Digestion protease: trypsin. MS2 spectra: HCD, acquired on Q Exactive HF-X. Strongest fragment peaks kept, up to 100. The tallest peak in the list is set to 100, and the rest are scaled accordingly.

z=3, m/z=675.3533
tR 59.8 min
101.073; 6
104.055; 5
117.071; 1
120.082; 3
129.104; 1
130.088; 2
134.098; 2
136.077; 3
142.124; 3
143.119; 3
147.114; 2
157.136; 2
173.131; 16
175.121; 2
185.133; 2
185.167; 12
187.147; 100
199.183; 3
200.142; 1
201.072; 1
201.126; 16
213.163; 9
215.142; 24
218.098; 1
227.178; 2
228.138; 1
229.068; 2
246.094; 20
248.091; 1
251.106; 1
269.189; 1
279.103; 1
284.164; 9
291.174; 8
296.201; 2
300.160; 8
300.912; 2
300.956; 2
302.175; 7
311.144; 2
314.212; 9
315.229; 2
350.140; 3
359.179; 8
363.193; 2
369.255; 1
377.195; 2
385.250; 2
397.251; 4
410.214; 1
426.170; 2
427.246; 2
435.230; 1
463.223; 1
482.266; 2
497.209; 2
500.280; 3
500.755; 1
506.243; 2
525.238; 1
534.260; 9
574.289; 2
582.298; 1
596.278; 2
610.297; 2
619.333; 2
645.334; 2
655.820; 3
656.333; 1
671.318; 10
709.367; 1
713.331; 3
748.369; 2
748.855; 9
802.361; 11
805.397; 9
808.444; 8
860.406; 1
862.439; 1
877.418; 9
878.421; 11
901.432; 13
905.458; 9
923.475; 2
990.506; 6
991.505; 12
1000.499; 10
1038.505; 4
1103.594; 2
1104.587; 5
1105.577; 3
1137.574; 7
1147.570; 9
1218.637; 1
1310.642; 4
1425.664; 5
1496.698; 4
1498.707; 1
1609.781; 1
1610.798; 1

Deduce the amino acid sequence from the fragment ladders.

Precursor: m/z 675.3533; charge: 3+; neutral mass: 2023.038 Da.

Starting from water plus a proton (19.018), the y series reads from the C-terminus:
y1 147.114: +128.096 = K
y3 363.193: +216.079 = a gap that fits D + T, or E + S (order open)
y5 534.260: +171.067 = a gap that fits G + N (order open)
y6 671.318: +137.058 = H
y7 802.361: +131.043 = M
y8 901.432: +99.071 = V
y9 1000.499: +99.067 = V
y10 1147.570: +147.071 = F
y11 1310.642: +163.072 = Y
y12 1425.664: +115.022 = D
y13 1496.698: +71.034 = A
y14 1609.781: +113.083 = L/I
Last y -> MH+ (whole peptide): 414.26 = a gap that this step does not resolve

b series from the N-terminal end, starting value H+ (1.007):
b2 215.142: +214.135 = a gap that fits L/I + T (order open)
b3 302.175: +87.033 = S

Across the two ladders, b 302.175 to the complement of y 1609.781: 113.10 = L/I

Together the steps give (214.135 Da)SLLADYFVVMH(171.067 Da)(216.079 Da)K, with each open stretch written as its mass. L = Leu or Ile.

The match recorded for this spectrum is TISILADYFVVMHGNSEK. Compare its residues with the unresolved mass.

TI accounts for the 214.135 gap (calc. 214.132).
GN accounts for the 171.067 gap (calc. 171.064).
SE accounts for the 216.079 gap (calc. 216.075).
The peptide's calculated mass is 2023.008 Da.

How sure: high, 99%
Annotated peaks: 147.11: y1 | 363.19: y3 | 534.26: y5 | 671.32: y6 | 802.36: y7 | 901.43: y8 | 1000.50: y9 | 500.76: y9++ | 1147.57: y10 | 574.29: y10++ | 1310.64: y11 | 655.82: y11++ | 1425.66: y12 | 713.33: y12++ | 1496.70: y13 | 748.86: y13++ | 1609.78: y14 | 805.40: y14++ | 905.46: y16++ | 215.14: b2 | 302.18: b3 | 129.10: y1-H2O | 130.09: y1-NH3 | 284.16: b3-H2O | 397.25: b4-H2O | 187.15: a2 | 157.14: int LA-CO | 173.13: int IS-CO | 185.13: int LA | 199.18: int IL-CO | 201.13: int IS | 227.18: int IL | 251.11: int DY-CO | 279.10: int DY | 296.20: int ISI-H2O | 300.16: int LAD | 311.14: int YF | 314.21: int ISI | 350.14: int ADY | 385.25: int SILA | 410.21: int YFV | 426.17: int DYF | 463.22: int LADY | 497.21: int ADYF | 525.24: int DYFV | 104.06: immonium M | 120.08: immonium F | 136.08: immonium Y
Further peaks fit a co-eluting peptide: LVVDDPFFEIR [z=2] - 175.12: y1 | 213.16: b2 | 808.44: y6 | 923.48: y7 | 1038.51: y8 | 1137.57: y9